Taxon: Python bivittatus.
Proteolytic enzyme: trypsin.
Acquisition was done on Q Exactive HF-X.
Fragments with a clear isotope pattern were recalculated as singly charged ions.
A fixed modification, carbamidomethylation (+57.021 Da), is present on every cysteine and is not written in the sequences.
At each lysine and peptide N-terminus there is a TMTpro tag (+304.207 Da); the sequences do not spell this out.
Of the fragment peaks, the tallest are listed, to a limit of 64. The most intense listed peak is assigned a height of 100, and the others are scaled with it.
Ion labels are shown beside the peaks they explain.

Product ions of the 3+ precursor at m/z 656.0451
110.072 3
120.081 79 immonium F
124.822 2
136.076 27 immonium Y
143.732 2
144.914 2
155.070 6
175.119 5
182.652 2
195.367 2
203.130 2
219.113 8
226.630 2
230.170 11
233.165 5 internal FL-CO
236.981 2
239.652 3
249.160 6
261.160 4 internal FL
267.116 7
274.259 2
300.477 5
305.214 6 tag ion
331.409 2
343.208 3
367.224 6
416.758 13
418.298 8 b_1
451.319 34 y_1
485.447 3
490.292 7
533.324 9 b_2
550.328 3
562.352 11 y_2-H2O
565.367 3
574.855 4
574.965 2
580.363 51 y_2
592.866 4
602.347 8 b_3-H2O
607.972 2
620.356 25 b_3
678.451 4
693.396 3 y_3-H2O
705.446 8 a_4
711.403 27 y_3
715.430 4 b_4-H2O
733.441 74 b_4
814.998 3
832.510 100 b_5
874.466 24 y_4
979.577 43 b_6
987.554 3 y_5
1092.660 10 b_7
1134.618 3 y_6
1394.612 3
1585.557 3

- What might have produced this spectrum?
  LDSLVFLYMEK, probability 99%

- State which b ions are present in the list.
  b1, b2, b3, b4, b5, b6 and b7.

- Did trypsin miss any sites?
  The peptide contains none.